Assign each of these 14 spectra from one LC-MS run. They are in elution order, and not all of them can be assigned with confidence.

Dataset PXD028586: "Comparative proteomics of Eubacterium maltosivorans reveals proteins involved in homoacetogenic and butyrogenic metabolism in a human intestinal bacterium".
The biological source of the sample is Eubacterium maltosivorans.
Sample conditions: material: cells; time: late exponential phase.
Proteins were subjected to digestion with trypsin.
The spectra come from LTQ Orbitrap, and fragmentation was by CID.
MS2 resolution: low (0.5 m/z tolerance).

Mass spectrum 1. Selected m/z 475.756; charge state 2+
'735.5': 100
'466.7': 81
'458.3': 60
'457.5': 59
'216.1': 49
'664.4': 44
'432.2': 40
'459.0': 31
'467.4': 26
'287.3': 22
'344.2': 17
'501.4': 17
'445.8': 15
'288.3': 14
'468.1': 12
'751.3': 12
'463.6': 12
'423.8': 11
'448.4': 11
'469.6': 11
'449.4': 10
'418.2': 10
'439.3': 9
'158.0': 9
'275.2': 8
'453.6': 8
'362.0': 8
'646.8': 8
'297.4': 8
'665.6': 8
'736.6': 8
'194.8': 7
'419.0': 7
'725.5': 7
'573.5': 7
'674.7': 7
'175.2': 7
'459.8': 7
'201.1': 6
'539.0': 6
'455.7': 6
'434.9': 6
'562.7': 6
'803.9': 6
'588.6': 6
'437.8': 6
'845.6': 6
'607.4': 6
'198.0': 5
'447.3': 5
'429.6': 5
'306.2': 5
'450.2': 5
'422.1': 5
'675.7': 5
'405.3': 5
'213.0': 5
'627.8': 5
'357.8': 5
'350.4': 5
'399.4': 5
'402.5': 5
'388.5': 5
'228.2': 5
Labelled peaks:
- 175.2: y1
- 501.4: y4
- 664.4: y5
- 735.5: y6
- 216.1: b2
- 287.3: b3
- 432.2: b4-H2O or y7²⁺
- 466.7: p-H2O²⁺
- 665.6: y5+i
- 736.6: y6+i
Best candidate: SQAYNVIR
Confidence: 90%

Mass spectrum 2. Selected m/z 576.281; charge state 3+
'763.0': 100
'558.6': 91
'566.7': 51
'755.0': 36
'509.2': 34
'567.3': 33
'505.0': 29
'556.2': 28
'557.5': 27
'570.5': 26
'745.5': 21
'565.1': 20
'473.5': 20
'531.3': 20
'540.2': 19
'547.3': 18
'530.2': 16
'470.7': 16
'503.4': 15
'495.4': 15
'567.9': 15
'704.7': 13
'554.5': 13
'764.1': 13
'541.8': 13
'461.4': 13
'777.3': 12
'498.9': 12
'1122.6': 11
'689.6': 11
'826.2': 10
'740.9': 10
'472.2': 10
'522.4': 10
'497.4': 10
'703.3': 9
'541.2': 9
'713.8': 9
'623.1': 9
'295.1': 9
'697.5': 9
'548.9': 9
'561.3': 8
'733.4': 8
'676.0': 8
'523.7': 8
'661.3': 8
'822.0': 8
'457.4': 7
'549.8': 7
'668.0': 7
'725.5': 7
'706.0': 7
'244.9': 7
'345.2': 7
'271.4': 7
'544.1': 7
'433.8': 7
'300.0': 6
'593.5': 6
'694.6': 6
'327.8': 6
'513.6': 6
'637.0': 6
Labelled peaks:
- 473.5: y4
- 703.3: y6
- 433.8: y7²⁺
- 706.0: y12²⁺
- 763.0: y13²⁺
- 509.2: y13³⁺
- 300.0: b3-NH3
- 561.3: b10-H2O²⁺
Best candidate: SDNDTIKSYDDLRGK
Confidence: 70%
Other candidates: something unlisted - 30%

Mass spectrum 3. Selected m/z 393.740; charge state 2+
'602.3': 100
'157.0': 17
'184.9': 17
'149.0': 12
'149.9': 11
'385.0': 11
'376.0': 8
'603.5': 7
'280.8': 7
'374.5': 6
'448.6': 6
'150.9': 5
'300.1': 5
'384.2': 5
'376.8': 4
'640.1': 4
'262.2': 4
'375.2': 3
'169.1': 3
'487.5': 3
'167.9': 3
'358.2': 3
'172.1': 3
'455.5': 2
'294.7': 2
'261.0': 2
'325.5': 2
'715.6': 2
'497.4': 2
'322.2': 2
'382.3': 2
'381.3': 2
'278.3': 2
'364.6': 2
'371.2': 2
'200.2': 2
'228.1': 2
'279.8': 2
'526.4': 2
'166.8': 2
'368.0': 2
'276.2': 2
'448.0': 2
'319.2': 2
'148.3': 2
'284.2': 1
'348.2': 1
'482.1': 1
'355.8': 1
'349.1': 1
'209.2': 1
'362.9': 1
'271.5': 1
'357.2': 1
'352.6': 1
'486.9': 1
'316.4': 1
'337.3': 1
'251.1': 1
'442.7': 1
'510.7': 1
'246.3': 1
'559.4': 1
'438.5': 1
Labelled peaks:
- 602.3: y6
- 358.2: y7²⁺
- 184.9: b2
- 157.0: a2
- 385.0: p-H2O²⁺
Best candidate: AIDLGVAK
Confidence: 65%
Other candidates: something unlisted - 35%

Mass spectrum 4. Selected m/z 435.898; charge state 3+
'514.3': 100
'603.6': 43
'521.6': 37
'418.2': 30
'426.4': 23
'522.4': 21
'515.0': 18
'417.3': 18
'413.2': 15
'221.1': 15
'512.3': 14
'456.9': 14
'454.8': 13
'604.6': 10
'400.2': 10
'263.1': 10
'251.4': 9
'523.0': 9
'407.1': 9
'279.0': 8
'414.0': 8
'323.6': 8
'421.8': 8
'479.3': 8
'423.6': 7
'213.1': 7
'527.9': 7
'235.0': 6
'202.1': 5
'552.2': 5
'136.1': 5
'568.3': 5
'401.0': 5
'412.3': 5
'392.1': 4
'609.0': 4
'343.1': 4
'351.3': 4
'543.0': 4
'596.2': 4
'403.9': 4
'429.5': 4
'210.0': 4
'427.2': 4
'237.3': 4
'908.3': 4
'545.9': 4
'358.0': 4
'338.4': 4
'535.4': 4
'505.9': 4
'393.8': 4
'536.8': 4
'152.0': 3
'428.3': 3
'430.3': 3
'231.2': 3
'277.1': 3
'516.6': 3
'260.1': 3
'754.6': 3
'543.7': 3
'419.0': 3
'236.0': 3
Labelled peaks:
- 400.2: y3
- 514.3: y4
- 221.1: b2
- 413.2: y7-H2O²⁺
Best candidate: YGIEEVTNPKR
Confidence: 25%
Other candidates: something unlisted - 75%

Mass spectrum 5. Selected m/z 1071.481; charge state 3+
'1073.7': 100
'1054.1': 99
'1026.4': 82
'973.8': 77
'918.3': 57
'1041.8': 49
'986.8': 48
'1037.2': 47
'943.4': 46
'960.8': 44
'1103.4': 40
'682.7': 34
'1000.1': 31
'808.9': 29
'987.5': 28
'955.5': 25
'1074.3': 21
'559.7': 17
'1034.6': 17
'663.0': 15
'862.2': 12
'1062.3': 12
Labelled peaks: none made
Best candidate: unidentified

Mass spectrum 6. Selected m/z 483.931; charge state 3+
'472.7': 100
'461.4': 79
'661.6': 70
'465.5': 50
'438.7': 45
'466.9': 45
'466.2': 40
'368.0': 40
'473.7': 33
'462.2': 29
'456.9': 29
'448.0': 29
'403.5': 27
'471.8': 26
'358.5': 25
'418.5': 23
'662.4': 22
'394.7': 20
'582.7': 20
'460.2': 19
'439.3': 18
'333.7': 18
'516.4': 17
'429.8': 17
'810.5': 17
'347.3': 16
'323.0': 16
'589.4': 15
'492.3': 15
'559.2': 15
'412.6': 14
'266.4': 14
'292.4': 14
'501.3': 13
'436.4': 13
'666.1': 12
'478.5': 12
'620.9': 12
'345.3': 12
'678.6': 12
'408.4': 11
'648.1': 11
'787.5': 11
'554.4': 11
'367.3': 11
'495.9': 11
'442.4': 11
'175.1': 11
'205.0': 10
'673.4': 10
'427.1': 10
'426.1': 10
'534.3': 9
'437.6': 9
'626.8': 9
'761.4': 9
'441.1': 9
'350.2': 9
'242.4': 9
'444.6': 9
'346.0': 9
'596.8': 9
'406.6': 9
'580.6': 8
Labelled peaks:
- 175.1: y1
- 347.3: y3
- 461.4: y4
- 661.6: y11²⁺
- 403.5: b6²⁺
- 438.7: b7²⁺
Best candidate: KYRIEDALNATR
Confidence: 80%
Other candidates: something unlisted - 20%

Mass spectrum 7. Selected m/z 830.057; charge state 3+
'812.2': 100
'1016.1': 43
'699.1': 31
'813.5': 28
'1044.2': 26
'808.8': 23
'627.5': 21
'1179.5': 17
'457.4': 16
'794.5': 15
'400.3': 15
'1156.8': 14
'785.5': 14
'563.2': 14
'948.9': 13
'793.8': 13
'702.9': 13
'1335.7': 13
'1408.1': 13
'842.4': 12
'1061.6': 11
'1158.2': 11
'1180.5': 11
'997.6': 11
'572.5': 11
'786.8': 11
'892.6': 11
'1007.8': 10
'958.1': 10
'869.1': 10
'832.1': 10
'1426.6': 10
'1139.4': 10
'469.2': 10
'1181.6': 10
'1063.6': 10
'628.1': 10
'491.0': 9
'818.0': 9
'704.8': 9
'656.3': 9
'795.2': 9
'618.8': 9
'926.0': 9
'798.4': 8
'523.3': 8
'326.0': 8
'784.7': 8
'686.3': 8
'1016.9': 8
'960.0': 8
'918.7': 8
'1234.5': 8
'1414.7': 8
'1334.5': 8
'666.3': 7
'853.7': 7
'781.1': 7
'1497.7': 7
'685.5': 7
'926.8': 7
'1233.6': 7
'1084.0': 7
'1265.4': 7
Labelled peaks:
- 457.4: y3
- 572.5: y4
- 523.3: b5
- 918.7: b8
- 813.5: b14²⁺
- 1016.1: b18²⁺
Best candidate: TARHGTFFEM[+15.9949]LGNFSFGDYFK
Confidence: 35%
Other candidates: something unlisted - 65%

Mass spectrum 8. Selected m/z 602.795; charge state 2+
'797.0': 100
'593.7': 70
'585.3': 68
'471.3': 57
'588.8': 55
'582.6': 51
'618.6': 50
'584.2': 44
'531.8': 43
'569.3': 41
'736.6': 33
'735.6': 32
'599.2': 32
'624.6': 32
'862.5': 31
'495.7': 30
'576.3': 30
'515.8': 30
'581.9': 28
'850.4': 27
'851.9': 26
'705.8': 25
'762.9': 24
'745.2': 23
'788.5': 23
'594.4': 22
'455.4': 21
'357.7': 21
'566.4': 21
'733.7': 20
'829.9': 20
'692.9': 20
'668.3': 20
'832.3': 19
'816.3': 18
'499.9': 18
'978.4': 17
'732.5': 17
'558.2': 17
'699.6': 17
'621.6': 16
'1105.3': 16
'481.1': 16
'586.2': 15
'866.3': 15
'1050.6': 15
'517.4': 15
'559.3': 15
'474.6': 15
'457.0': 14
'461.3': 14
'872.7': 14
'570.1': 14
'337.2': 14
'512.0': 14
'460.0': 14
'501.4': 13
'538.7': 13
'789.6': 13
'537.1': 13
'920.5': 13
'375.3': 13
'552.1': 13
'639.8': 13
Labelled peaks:
- 732.5: y6
- 569.3: b6-H2O
- 593.7: p-H2O²⁺
Best candidate: MAGRGNKNNDK
Confidence: 55%
Other candidates: something unlisted - 45%

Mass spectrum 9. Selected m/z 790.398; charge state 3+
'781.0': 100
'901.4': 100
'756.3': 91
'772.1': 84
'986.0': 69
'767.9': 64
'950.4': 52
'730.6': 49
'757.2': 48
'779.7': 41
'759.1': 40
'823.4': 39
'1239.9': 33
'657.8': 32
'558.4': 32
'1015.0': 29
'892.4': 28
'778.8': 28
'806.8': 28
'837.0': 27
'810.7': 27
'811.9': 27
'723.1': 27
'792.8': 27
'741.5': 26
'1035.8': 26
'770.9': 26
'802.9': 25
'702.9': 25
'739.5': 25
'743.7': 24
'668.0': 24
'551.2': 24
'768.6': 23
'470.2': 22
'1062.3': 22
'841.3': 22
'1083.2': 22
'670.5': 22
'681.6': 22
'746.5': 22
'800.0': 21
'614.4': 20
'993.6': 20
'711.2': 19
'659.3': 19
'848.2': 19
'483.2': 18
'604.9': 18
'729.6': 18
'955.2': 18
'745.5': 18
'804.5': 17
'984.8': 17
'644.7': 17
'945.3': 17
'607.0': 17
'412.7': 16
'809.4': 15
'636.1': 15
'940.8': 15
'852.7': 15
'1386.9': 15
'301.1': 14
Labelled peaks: none made
Best candidate: no reliable match

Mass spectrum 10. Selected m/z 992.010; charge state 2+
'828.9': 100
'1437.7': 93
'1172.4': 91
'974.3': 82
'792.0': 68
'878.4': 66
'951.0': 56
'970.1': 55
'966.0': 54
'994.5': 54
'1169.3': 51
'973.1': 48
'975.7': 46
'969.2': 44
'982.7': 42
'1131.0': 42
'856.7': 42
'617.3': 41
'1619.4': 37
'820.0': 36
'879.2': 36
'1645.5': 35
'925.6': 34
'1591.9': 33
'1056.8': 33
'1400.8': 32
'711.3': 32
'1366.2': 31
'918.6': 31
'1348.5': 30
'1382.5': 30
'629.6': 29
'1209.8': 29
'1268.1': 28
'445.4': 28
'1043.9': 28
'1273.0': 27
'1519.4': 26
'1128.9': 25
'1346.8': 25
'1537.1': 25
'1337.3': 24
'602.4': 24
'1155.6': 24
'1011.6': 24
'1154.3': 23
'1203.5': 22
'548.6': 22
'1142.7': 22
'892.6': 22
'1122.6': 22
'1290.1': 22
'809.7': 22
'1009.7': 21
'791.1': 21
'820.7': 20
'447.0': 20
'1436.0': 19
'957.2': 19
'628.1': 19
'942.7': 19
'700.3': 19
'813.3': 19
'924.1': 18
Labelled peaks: none made
Best candidate: unidentified

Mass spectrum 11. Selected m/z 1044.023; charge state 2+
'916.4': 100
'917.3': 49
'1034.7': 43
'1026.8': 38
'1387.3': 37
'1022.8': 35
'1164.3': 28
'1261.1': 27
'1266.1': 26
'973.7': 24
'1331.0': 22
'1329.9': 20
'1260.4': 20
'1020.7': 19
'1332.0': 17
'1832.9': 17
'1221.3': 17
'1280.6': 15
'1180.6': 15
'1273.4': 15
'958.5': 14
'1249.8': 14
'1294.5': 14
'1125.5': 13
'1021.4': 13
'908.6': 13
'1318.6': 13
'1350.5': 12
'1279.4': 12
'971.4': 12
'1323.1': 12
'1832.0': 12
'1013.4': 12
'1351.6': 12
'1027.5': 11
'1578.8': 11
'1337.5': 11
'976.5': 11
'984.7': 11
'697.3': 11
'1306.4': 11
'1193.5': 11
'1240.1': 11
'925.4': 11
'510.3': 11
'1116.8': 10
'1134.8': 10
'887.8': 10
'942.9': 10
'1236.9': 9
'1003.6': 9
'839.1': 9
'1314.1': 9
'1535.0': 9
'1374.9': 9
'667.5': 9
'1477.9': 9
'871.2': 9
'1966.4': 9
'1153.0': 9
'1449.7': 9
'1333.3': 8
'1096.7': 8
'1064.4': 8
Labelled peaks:
- 510.3: y4
- 1064.4: y8
- 1279.4: y10
- 1350.5: y11
- 1449.7: y12
- 1832.0: y16
- 916.4: y16²⁺
- 1034.7: p-H2O²⁺
- 1351.6: y11+i
Best candidate: AAIPGEVVASKEFYDYEAK
Confidence: 90%

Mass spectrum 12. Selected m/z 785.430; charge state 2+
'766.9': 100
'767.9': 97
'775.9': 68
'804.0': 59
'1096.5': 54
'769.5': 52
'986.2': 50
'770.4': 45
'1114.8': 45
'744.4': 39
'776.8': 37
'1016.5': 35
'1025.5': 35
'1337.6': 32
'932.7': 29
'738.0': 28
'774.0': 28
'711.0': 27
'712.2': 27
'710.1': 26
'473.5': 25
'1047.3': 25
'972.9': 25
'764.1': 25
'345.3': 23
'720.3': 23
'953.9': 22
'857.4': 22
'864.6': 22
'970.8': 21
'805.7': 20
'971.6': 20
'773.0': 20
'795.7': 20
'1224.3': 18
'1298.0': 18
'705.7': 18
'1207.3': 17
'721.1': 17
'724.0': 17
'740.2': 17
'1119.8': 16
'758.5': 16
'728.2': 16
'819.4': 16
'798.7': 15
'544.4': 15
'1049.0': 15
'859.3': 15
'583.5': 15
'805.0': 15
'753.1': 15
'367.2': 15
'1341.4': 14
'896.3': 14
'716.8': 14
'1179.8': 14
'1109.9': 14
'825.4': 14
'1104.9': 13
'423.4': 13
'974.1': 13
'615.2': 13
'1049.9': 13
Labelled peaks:
- 345.3: y3
- 473.5: y4
- 544.4: y5
- 615.2: y6
- 744.4: y7
- 857.4: y8
- 986.2: y9
- 1114.8: y10
- 583.5: b5
- 825.4: b7
- 1025.5: b9
- 1096.5: b10
- 1337.6: b12
- 775.9: p-H2O²⁺
Best candidate: NLNIQELEAAQLGR isolated at M+1
Confidence: 90%

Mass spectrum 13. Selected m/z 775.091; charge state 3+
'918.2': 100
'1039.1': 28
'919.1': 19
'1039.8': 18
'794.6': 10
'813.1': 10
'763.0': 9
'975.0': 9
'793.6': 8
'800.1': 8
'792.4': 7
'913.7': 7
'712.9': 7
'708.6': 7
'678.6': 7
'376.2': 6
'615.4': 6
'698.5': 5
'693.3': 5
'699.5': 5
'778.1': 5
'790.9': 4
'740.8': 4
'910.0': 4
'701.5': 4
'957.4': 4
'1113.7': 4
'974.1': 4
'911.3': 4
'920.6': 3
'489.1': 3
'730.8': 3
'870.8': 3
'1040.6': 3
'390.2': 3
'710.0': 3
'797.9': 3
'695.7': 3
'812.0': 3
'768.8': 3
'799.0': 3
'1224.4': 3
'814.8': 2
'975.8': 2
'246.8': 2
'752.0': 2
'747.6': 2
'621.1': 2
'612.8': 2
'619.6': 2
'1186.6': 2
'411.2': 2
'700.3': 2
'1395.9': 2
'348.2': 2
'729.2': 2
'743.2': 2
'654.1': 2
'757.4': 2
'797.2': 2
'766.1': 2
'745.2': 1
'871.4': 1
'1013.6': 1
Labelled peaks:
- 1395.9: y12
- 698.5: y12²⁺
- 812.0: y14²⁺
- 918.2: y16²⁺
- 975.0: y17²⁺
- 1039.1: y18²⁺
- 376.2: b3
- 489.1: b4
- 701.5: b6
- 708.6: b12²⁺
Best candidate: VFELPDNIRPYAIIPFGYAK
Confidence: 60%
Other candidates: something unlisted - 40%

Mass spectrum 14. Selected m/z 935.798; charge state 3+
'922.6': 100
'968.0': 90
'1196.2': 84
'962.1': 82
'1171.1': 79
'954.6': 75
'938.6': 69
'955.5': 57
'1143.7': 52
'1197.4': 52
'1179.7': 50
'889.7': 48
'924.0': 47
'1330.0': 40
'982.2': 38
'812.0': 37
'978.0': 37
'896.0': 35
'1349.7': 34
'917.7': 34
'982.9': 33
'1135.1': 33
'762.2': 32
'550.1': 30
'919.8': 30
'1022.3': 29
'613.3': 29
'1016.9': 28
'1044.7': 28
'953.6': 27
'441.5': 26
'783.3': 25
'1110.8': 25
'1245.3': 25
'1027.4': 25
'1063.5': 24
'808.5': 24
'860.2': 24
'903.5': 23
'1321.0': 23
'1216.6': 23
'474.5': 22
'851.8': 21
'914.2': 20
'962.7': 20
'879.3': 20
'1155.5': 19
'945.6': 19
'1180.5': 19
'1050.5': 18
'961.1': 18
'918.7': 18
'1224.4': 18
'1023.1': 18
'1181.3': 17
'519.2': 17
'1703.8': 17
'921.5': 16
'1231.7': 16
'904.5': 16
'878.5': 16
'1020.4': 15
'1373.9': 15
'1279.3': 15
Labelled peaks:
- 519.2: y5
- 903.5: y9
- 1216.6: y12
- 922.6: y18²⁺
- 1063.5: b9
- 851.8: b15²⁺
- 1179.7: b22²⁺
- 1330.0: b25²⁺
- 945.6: b8-NH3
- 1135.1: b21-H2O²⁺
- 1321.0: b25-H2O²⁺
- 904.5: y9+i
Best candidate: SNLEEFLETPEADNLSLDVAVAEATK
Confidence: 90%